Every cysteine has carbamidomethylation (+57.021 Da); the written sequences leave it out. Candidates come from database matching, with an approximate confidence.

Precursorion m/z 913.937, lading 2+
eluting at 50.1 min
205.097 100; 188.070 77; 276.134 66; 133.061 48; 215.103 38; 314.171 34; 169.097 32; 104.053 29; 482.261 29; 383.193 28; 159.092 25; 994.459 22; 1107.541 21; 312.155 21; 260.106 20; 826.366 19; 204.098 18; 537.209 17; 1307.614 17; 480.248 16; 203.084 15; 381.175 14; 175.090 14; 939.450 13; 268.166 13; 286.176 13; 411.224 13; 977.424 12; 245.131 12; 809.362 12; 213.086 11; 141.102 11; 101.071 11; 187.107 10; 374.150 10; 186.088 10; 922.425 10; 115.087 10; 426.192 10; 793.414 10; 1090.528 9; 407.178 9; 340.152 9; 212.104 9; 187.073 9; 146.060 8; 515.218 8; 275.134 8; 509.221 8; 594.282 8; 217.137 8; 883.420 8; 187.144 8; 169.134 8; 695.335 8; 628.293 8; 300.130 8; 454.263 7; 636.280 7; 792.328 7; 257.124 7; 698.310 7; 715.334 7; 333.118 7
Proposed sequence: VDVPAPDVNTNGQIMAW (prob. 99%)
PTMs: none | Chemical formula: C80H123N21O26S | Calculated monoisotopic mass: 1825.8669 Da | Bonds covered: 9 of 16 | Measured neutral mass: 1825.859 Da | Peptide ends: one end was not made by the enzyme | Stretches of unproven order: V1-D2, P6-V8, N9-Q13
Fragment matches:
m/z 205.097: y1+
m/z 276.134: y2+
m/z 407.178: y3+
m/z 215.103: b2+
m/z 314.171: b3+
m/z 411.224: b4+
m/z 482.261: b5+
m/z 793.414: b8+
m/z 1307.614: b13+
m/z 187.107: a2+
m/z 286.176: a3+
m/z 454.263: a5+
m/z 268.166: VPA internal
m/z 300.130: NGQ internal
m/z 312.155: DVP internal
m/z 381.175: PAPD internal
m/z 383.193: DVPA internal
m/z 480.248: PAPDV internal
m/z 101.071: imm. Q
m/z 104.053: imm. M
m/z 159.092: imm. W

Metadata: Proteins were proteolysed with trypsin. Note that the data were acquired on Q Exactive HF with HCD fragmentation.